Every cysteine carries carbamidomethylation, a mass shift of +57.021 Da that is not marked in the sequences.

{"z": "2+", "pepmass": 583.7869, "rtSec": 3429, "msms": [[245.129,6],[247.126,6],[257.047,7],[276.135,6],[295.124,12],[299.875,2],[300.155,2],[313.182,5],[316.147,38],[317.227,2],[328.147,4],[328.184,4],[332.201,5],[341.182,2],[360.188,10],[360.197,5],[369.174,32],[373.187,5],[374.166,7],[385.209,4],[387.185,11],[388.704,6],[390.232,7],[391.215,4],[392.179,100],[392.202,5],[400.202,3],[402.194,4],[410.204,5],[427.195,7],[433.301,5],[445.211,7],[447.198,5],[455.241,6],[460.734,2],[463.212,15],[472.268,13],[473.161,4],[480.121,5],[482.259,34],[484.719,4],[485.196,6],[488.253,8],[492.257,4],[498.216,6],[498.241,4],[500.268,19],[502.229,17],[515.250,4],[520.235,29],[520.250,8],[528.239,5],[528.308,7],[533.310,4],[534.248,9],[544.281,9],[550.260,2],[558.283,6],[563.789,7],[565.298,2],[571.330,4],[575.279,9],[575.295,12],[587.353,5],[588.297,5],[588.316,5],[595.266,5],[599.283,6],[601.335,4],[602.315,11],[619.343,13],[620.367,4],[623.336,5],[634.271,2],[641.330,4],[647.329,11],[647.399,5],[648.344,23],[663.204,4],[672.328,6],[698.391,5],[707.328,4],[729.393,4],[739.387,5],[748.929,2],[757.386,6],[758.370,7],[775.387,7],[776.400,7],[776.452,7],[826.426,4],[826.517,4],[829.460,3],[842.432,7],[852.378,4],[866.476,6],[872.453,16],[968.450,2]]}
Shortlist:
1. SLDALFQPFE: 99%
Modifications: none
Theoretical neutral mass: 1165.5655 Da
Precursor error: -5.4 ppm
Share of listed intensity explained: 47%
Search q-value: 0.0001
Species: Caulobacter vibrioides
Neutral mass: 1165.559 Da
Termini: one end was not made by the enzyme
Order taken from the database: S1-D3, F9-E10
Fragment assignments: 295.124 = y2, 300.155 = int LDA, 316.147 = b3, 369.174 = b4-18, 373.187 = int FQP, 374.166 = y3-18, 387.185 = b4, 392.179 = y3, 482.259 = b5-18, 500.268 = b5, 502.229 = y4-18, 520.235 = y4, 520.250 = int FQPF, 575.279 = p-17^2, 619.343 = a6, 647.329 = b6, 757.386 = b7-18, 758.370 = b7-17, 775.387 = b7, 872.453 = b8

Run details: This one is from Caulobacter vibrioides NA1000. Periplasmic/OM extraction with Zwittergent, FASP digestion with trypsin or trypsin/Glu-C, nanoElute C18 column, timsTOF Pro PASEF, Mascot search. Sample details: strain: NA1000; medium: PYE. Enzyme: trypsin. Instrument of acquisition: timsTOF Pro.